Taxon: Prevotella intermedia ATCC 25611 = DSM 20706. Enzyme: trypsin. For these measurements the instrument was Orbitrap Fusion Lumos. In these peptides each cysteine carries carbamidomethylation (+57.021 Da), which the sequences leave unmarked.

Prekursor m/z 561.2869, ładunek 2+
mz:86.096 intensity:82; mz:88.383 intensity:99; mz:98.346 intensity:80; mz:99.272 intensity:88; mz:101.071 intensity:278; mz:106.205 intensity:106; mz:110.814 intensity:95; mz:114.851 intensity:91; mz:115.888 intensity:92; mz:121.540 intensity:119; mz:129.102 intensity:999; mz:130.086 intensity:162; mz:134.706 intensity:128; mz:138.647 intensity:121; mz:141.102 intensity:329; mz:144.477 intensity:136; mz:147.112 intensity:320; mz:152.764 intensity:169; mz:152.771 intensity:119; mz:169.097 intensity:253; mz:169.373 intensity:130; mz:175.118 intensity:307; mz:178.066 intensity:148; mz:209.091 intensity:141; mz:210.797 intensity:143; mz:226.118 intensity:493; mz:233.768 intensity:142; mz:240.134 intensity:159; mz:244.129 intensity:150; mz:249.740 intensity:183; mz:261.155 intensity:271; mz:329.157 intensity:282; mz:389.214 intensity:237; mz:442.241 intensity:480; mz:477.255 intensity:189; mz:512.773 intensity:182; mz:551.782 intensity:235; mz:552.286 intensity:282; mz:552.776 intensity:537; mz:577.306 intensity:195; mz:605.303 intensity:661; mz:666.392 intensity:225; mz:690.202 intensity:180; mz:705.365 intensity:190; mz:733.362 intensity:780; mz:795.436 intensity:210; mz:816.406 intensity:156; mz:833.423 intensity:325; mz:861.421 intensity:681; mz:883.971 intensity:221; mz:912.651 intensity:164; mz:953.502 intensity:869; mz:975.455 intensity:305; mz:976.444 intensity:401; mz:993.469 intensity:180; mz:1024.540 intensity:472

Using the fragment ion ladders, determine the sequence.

At charge 2+, a precursor m/z of 561.2869 gives a neutral mass of 1120.559 Da.

y-ion ladder, read starting at the C-terminus, from H2O plus a proton (19.018):
y1 147.112: +128.094 = K
y2 261.155: +114.043 = N
y3 389.214: +128.059 = Q
Remainder from the last y ion to MH+: 732.35 = unidentified residues

For the b series, read from the N-terminus and start from a proton (1.007):
b? 329.157: +328.150 = unidentified residues
b? 442.241: +113.084 = L/I
b? 605.303: +163.062 = Y
b? 733.362: +128.059 = Q
b? 861.421: +128.059 = Q
b? 975.455: +114.034 = N
Step from the final b ion to the whole peptide (MH+ - H2O): 128.10 = K

Combined: <328.150>LYQQNK. These steps give only the mass of each gap. Read L as L or I.

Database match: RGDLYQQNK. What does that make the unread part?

328.150: RGD, 328.150 by calculation
Its calculated mass is 1120.563 Da, and the precursor gives 1120.559.

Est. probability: 0.99
Fragment annotation: y1-H2O (129.102); b6 (733.362); b7 (861.421); b5 (605.303); prec-NH3++ (552.776); b4 (442.241); a7 (833.423); y1 (147.112); b8 (975.455); b3 (329.157); prec-H2O++ (552.286); immonium Q (101.071); y2 (261.155); y3 (389.214); a5 (577.306); a6 (705.365); y1-NH3 (130.086); y2-NH3 (244.129); immonium L/I (86.096)